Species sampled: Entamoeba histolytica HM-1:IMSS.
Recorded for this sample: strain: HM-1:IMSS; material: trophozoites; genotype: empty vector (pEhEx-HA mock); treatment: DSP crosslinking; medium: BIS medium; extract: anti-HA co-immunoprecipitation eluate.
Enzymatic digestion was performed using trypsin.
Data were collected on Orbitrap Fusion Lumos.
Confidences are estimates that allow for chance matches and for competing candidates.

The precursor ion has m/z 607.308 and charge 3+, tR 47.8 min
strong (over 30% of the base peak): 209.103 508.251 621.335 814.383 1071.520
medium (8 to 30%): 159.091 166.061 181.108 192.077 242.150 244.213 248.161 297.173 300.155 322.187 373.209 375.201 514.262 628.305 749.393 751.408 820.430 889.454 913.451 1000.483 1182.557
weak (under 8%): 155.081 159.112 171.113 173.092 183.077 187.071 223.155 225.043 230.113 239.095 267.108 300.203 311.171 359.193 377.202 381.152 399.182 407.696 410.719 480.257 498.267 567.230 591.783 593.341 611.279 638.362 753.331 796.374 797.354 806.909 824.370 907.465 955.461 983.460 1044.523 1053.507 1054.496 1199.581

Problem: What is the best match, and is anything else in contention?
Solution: AHIGEIQASVWNHETK
Certainty: 0.99

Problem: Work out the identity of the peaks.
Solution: 159.091 = imm(W), 171.113 = int. IG, 181.108 = a(2), 187.071 = int. GE, 209.103 = b(2), 242.150 = int. IQ, 248.161 = y(2), 267.108 = int. HE, 300.155 = int. IGE, 311.171 = b(6)++, 322.187 = b(3), 359.193 = y(3)-H2O, 375.201 = b(7)++, 377.202 = y(3), 381.152 = int. NHE, 399.182 = y(6)-NH3++, 407.696 = y(6)++, 410.719 = b(8)++, 480.257 = a(5), 508.251 = b(5), 514.262 = y(4), 567.230 = int. WNHE, 591.783 = y(10)-NH3++, 593.341 = a(6), 611.279 = y(5)-NH3, 621.335 = b(6), 628.305 = y(5), 749.393 = b(7), 796.374 = y(6)-H2O, 797.354 = y(6)-NH3, 814.383 = y(6), 820.430 = b(8), 889.454 = b(9)-H2O, 907.465 = b(9), 913.451 = y(7), 983.460 = y(8)-NH3, 1000.483 = y(8), 1053.507 = y(9)-H2O, 1054.496 = y(9)-NH3, 1071.520 = y(9), 1182.557 = y(10)-NH3, 1199.581 = y(10)

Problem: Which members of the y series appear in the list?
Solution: y2, y3, y4, y5, y6, y7, y8, y9 and y10.

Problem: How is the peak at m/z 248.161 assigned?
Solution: m/z 248.161 corresponds to y(2), i.e. the last 2 residues (TK), charge 1+.

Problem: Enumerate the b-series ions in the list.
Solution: b2, b3, b5, b6, b7, b8 and b9.

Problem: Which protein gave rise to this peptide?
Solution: Aspartate--ammonia ligase, putative (EHI_148470, C4LT17), residues 319 to 334.